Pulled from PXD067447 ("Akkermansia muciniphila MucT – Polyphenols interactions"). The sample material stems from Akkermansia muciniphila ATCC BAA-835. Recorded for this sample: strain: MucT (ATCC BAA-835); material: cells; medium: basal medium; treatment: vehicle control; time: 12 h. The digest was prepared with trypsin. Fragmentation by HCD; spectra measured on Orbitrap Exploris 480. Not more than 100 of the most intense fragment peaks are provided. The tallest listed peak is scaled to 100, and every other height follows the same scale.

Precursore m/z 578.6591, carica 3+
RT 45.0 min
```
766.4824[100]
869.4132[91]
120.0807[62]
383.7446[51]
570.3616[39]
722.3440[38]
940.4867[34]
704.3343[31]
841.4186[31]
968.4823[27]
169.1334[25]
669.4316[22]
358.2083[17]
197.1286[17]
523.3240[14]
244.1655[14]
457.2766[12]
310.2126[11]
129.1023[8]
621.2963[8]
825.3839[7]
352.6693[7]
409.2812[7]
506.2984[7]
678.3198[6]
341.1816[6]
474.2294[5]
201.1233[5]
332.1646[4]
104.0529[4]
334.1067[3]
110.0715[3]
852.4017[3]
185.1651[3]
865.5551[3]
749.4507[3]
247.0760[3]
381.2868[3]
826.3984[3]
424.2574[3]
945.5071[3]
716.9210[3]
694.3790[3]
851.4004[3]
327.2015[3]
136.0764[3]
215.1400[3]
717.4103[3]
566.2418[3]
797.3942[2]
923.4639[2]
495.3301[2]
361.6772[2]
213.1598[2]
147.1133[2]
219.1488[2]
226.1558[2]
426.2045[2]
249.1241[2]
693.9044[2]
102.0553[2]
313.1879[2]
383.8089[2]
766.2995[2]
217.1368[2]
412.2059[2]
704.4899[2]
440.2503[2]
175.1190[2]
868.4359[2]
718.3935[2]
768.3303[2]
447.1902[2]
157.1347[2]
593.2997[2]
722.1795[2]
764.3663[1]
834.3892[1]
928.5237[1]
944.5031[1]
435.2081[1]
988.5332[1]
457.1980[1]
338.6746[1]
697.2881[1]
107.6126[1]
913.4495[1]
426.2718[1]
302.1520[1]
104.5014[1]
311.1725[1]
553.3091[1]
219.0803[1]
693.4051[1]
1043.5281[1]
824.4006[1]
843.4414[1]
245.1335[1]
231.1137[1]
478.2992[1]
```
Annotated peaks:
mz,ion
147.11,y1
244.17,y2
358.21,y3
457.28,y4
570.36,y5
669.43,y6
766.48,y7
383.74,y7²⁺
865.56,y8
474.23,b3
621.30,b4
722.34,b5
361.68,b5²⁺
869.41,b6
435.21,b6²⁺
968.48,b7
129.10,y1-H2O
226.16,y2-H2O
341.18,y3-NH3
440.25,y4-NH3
749.45,y7-NH3
457.20,b3-NH3
704.33,b5-H2O
352.67,b5-H2O²⁺
851.40,b6-H2O
426.20,b6-H2O²⁺
593.30,a4
841.42,a6
940.49,a7
169.13,internal VP-CO
185.17,internal VL-CO
197.13,internal VP
213.16,internal VL
231.11,internal FT-H2O
249.12,internal FT
310.21,internal PVL
311.17,internal VNP
327.20,internal LVN
409.28,internal VPVL
424.26,internal LVNP
426.27,internal VLVN
523.32,internal PVLVN
566.24,internal WMFT
104.05,imm(M)
120.08,imm(F)
Sequence: RWMFTFVPVLVNPK
Chance of being right: 0.99
Modifications: none
Monoisotopic mass: 1732.9487 Da
Error: +3.9 ppm
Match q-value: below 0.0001
Source protein: beta-N-acetylhexosaminidase (Amuc_1815, B2UN22)
Residues: 696-709
Observed mass: 1732.955 Da